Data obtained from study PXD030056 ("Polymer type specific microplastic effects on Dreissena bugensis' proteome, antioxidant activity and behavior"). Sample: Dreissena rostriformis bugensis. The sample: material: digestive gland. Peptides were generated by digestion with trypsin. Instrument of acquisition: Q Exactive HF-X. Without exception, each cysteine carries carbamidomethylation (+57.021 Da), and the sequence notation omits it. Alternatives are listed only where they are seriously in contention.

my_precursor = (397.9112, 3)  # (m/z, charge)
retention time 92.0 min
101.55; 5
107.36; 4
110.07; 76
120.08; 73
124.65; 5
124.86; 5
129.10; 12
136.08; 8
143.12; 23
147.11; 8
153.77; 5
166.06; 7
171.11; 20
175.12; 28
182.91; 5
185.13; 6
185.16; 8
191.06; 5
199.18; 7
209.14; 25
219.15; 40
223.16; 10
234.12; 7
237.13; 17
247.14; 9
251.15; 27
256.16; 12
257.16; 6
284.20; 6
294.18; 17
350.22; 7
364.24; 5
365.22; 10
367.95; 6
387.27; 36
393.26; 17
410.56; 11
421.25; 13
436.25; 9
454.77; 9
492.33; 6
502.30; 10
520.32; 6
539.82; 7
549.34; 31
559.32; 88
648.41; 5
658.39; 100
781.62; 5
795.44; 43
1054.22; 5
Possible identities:
1. LGLLHVGDIVR, probability 99%
Chemical formula: C54H94N16O14; Monoisotopic mass: 1190.7135 Da; Precursor error: -1.5 ppm; Explained intensity: 61%; Protein match: MAGUK p55 subfamily member 6 (DPMN_188055, A0A9D4DQ46)
Matched peaks:
658.39,y6+
559.32,y5+
110.07,imm. H
795.44,y7+
387.27,y3+
175.12,y1+
251.15,int(LH)
209.14,int(HV-CO)
143.12,a2+
171.11,b2+
237.13,int(HV)
421.25,int(GLLH)
223.16,int(LH-CO)
502.30,y4+
454.77,y8++
539.82,y10++
350.22,int(LHV)
257.16,y2-NH3+
284.20,b3+
364.24,int(LLH)